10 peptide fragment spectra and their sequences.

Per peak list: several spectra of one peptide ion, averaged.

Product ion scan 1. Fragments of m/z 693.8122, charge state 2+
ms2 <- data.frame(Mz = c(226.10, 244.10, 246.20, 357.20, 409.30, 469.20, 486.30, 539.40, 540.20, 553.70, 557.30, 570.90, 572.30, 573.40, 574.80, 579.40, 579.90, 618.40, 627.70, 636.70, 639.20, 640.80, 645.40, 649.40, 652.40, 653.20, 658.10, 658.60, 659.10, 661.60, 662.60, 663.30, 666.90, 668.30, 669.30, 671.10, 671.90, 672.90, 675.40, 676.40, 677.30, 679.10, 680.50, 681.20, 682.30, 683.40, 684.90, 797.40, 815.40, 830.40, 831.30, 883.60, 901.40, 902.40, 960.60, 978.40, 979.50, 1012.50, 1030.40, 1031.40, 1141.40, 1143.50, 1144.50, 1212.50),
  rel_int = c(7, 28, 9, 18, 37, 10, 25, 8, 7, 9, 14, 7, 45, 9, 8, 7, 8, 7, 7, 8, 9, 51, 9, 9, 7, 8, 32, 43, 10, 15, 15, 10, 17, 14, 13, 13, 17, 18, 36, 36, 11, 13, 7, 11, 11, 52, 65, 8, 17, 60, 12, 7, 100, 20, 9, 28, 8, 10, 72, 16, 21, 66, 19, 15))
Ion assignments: 246.20 [y2], 409.30 [y3], 572.30 [y4], 830.40 [y6], 901.40 [y7], 1030.40 [y8], 1143.50 [y9], 244.10 [b2], 357.20 [b3], 486.30 [b4], 557.30 [b5], 815.40 [b7], 978.40 [b8], 1141.40 [b9], 1212.50 [b10], 226.10 [b2-H2O], 469.20 [b4-NH3], 539.40 [b5-H2O], 668.30 [b6-H2O], 797.40 [b7-H2O], 684.90 [parent-H2O^2+], 573.40 [y4 M+1], 831.30 [y6 M+1], 902.40 [y7 M+1], 979.50 [b8 M+1], 1031.40 [y8 M+1], 1144.50 [y9 M+1]
Candidate peptides:
1. DQLEAEEYYAR (0.99)

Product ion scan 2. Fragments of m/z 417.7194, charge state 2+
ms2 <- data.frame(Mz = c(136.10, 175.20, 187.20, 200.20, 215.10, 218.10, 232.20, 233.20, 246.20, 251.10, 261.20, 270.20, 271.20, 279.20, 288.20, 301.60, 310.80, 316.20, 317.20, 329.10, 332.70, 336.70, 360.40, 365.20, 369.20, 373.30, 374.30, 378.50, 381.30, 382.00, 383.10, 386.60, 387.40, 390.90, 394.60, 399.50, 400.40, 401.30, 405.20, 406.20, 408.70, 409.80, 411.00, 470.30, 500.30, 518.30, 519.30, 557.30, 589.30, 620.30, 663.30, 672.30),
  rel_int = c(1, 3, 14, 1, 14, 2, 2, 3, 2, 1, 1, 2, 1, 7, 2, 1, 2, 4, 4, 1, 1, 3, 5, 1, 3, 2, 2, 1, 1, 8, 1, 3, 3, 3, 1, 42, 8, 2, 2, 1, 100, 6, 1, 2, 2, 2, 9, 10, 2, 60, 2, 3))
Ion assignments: 175.20 [y1], 246.20 [y2], 317.20 [y3], 519.30 [y5], 620.30 [y6], 310.80 [y6^2+], 360.40 [y7^2+], 215.10 [b2], 316.20 [b3], 500.30 [b5-H2O], 187.20 [a2], 288.20 [a3], 408.70 [parent-H2O^2+]
Candidate peptides:
1. DVTTTAAR (0.99)

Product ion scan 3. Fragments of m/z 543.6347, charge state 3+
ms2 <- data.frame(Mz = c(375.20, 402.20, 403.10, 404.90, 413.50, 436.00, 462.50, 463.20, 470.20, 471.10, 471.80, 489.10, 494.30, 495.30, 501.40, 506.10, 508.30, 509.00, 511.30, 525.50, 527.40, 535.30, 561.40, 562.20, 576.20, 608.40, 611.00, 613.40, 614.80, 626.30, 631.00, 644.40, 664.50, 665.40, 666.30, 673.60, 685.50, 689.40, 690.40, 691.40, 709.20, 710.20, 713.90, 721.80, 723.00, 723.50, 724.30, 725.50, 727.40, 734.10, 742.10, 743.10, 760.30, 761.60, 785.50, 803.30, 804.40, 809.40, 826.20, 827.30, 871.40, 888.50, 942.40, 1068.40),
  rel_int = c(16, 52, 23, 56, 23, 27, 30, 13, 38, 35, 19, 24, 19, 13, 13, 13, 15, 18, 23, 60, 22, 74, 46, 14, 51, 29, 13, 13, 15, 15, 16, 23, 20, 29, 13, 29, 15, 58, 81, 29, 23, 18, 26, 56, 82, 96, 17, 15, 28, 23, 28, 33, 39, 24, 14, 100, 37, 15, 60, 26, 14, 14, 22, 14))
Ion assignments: 375.20 [y3], 561.40 [y4], 690.40 [y5], 803.30 [y6], 402.20 [y6^2+], 673.60 [y12^2+], 723.00 [y13^2+], 511.30 [b6], 727.40 [b8], 470.20 [b10^2+], 535.30 [b11^2+], 685.50 [b13^2+], 742.10 [b14^2+], 404.90 [b9-H2O^2+], 691.40 [y5 M+1], 804.40 [y6 M+1]
Candidate peptides:
1. AIVGGLESVLEWDLK (0.99)

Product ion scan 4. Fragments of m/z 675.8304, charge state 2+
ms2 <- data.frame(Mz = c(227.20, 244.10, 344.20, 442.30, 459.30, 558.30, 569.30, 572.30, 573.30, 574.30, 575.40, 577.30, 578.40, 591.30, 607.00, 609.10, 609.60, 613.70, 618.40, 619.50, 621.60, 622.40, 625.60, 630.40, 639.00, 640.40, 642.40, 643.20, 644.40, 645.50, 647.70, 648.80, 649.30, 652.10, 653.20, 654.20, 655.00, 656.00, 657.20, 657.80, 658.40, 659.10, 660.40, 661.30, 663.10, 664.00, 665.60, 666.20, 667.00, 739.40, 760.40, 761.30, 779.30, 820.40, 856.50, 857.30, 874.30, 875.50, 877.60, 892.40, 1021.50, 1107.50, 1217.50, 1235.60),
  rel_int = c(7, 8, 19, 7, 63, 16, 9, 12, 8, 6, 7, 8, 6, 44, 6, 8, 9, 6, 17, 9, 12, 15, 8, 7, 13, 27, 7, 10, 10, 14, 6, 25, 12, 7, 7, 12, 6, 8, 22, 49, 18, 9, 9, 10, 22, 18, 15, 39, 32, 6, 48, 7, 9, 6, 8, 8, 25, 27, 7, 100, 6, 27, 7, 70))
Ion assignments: 244.10 [y2], 459.30 [y4], 572.30 [y5], 760.40 [y7], 1021.50 [y9], 591.30 [b5], 779.30 [b7], 892.40 [b8], 1107.50 [b10], 1235.60 [b11], 227.20 [y2-NH3], 442.30 [y4-NH3], 660.40 [b6-H2O], 661.30 [b6-NH3], 875.50 [b8-NH3], 1217.50 [b11-H2O]
Candidate peptides:
1. ELSNFSTISQQP (0.99)

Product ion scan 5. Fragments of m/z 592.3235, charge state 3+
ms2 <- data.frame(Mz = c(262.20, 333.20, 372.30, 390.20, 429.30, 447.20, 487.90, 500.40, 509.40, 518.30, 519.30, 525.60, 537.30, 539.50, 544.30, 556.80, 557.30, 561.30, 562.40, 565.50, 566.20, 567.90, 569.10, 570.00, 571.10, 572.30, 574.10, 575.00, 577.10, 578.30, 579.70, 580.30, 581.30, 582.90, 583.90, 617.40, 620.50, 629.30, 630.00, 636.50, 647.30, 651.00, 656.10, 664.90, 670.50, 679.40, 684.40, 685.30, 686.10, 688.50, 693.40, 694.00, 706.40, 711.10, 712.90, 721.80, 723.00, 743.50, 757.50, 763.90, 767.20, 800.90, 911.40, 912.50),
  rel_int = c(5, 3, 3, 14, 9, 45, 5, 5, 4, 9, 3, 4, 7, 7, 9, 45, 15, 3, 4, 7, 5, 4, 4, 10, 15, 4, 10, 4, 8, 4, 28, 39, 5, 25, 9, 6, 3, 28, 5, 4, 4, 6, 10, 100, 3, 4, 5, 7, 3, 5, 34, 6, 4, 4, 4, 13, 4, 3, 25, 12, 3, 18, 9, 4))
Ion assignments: 262.20 [y2], 333.20 [y3], 390.20 [y4], 447.20 [y5], 518.30 [y6], 617.40 [y7], 688.50 [y8], 487.90 [b10^2+], 544.30 [b11^2+], 580.30 [b12^2+], 629.30 [b13^2+], 664.90 [b14^2+], 693.40 [b15^2+], 721.80 [b16^2+], 757.50 [b17^2+], 800.90 [b18^2+], 429.30 [y5-H2O], 656.10 [b14-H2O^2+], 519.30 [y6 M+1]
Candidate peptides:
1. HSGPLPSNIALAVAGGASR (0.99)

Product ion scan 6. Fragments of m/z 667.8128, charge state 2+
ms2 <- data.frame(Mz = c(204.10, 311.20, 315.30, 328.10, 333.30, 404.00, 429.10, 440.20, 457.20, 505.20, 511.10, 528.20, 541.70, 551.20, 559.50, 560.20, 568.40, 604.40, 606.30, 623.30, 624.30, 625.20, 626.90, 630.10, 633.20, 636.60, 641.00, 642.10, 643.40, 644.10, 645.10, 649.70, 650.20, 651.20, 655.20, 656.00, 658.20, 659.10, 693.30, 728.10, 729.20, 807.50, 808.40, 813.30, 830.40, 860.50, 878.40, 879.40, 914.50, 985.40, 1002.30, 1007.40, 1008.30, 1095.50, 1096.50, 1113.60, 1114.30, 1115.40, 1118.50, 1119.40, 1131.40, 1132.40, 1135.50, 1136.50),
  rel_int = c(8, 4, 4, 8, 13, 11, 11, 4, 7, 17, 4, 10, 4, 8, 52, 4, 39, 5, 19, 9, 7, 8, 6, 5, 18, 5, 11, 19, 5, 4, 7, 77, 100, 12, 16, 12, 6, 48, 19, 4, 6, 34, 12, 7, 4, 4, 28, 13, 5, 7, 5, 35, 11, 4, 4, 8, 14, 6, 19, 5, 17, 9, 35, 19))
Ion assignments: 204.10 [y2], 333.30 [y3], 505.20 [y5], 606.30 [y6], 693.30 [y7], 807.50 [y8], 878.40 [y9], 1007.40 [y10], 1135.50 [y11], 568.40 [y11^2+], 328.10 [b3], 457.20 [b4], 528.20 [b5], 729.20 [b7], 830.40 [b8], 1002.30 [b10], 1131.40 [b11], 860.50 [y9-H2O], 1118.50 [y11-NH3], 623.30 [y12-H2O^2+], 311.20 [b3-NH3], 440.20 [b4-NH3], 511.10 [b5-NH3], 625.20 [b6-NH3], 813.30 [b8-NH3], 914.50 [b9-NH3], 985.40 [b10-NH3], 1113.60 [b11-H2O], 429.10 [a4], 659.10 [parent-H2O^2+], 808.40 [y8 M+1], 879.40 [y9 M+1], 1008.30 [y10 M+1], 1119.40 [y11-NH3 M+1], 1132.40 [b11 M+1], 1136.50 [y11 M+1]
Candidate peptides:
1. AQQEANSTTAEGK (0.99)

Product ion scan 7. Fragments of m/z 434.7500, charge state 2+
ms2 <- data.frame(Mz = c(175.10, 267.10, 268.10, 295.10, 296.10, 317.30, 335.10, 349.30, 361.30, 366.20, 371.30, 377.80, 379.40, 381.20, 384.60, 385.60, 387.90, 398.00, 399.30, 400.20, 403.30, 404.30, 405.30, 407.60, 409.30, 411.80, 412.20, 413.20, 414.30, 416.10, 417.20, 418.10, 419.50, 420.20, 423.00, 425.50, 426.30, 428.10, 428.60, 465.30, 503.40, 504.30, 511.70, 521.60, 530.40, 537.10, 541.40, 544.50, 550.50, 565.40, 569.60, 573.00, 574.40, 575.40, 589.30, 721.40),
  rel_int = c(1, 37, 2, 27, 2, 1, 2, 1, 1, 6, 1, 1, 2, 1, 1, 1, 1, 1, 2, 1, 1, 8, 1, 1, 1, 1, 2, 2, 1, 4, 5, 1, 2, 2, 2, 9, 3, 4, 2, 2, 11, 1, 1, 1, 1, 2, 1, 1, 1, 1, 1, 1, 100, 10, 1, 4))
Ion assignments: 404.30 [y4], 503.40 [y5], 574.40 [y6], 721.40 [y7], 295.10 [b2], 366.20 [b3], 465.30 [b4], 267.10 [a2], 425.50 [parent-H2O^2+], 405.30 [y4 M+1], 504.30 [y5 M+1], 575.40 [y6 M+1]
Candidate peptides:
1. FFAVSLGK (0.99)

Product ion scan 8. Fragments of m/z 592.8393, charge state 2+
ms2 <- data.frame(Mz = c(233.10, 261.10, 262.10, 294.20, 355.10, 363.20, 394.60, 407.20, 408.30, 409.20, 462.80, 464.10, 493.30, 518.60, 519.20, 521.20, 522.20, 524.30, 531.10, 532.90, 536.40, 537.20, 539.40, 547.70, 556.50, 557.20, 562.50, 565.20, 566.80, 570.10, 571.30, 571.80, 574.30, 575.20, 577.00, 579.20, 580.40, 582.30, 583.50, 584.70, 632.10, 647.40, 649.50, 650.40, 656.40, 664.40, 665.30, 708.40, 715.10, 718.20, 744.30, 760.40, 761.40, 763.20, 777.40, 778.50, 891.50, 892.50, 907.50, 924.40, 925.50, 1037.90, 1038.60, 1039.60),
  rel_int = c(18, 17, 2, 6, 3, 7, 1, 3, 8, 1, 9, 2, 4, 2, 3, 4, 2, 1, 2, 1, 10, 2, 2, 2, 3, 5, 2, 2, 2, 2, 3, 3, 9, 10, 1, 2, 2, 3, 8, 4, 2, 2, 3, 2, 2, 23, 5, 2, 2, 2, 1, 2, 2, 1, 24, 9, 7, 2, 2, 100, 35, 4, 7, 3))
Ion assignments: 294.20 [y2], 407.20 [y3], 536.40 [y4], 664.40 [y5], 777.40 [y6], 924.40 [y7], 462.80 [y7^2+], 261.10 [b2], 408.30 [b3], 521.20 [b4], 649.50 [b5], 891.50 [b7], 1038.60 [b8], 761.40 [b6-NH3], 233.10 [a2], 493.30 [a4], 409.20 [b3 M+1], 522.20 [b4 M+1], 665.30 [y5 M+1], 892.50 [b7 M+1], 925.50 [y7 M+1], 1039.60 [b8 M+1]
Candidate peptides:
1. FLFLQELFK (0.99)

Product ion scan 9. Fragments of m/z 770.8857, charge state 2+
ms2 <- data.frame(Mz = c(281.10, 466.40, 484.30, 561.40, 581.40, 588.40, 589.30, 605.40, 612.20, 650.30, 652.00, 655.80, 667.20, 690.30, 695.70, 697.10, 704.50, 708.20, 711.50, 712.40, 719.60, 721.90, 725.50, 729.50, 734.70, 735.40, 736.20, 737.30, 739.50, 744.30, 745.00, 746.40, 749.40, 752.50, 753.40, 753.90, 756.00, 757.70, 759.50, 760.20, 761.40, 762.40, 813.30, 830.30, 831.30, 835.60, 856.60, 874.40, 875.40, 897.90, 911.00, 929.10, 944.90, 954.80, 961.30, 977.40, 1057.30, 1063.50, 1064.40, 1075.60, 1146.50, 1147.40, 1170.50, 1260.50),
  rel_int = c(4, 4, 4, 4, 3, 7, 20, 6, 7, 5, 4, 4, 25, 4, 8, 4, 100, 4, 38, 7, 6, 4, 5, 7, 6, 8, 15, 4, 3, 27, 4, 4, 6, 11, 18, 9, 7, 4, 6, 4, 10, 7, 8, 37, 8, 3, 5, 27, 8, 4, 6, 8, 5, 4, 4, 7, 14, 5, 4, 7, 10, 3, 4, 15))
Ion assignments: 281.10 [y2], 667.20 [y6], 830.30 [y7], 929.10 [y8], 1057.30 [y9], 1170.50 [y10], 484.30 [b5], 612.20 [b6], 711.50 [b7], 874.40 [b8], 961.30 [b9], 1075.60 [b10], 1146.50 [b11], 1260.50 [b12], 813.30 [y7-NH3], 712.40 [b7 M+1], 831.30 [y7 M+1], 875.40 [b8 M+1], 1147.40 [b11 M+1]
Candidate peptides:
1. IGVTLQVYSNANFD (0.99)

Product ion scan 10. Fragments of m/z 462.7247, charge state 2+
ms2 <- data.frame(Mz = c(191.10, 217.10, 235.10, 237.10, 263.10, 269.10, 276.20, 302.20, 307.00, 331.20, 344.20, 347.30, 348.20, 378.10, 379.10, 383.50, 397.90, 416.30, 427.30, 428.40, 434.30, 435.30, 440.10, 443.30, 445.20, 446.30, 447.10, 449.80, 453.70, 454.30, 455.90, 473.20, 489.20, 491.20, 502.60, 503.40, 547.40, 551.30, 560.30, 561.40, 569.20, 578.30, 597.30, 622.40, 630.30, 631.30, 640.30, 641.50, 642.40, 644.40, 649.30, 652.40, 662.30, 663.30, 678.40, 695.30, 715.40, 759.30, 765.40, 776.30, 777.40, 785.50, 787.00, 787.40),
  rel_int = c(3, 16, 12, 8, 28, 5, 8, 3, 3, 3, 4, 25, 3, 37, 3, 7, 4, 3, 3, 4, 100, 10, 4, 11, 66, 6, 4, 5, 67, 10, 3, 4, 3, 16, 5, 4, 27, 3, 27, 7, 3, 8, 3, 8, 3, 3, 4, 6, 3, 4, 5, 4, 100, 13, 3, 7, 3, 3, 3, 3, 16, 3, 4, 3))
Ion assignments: 276.20 [y2], 347.30 [y3], 434.30 [y4], 547.40 [y5], 662.30 [y6], 777.40 [y7], 263.10 [b2], 378.10 [b3], 491.20 [b4], 578.30 [b5], 649.30 [b6], 416.30 [y4-H2O], 644.40 [y6-H2O], 473.20 [b4-H2O], 560.30 [b5-H2O], 235.10 [a2], 453.70 [parent-H2O^2+], 379.10 [b3 M+1], 435.30 [y4 M+1], 561.40 [b5-H2O M+1], 663.30 [y6 M+1]
Candidate peptides:
1. FDDLSATR (0.99)

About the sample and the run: The material is from Schizosaccharomyces pombe. Fragmentation | CID. Fragment m/z values are accurate only to about 0.5.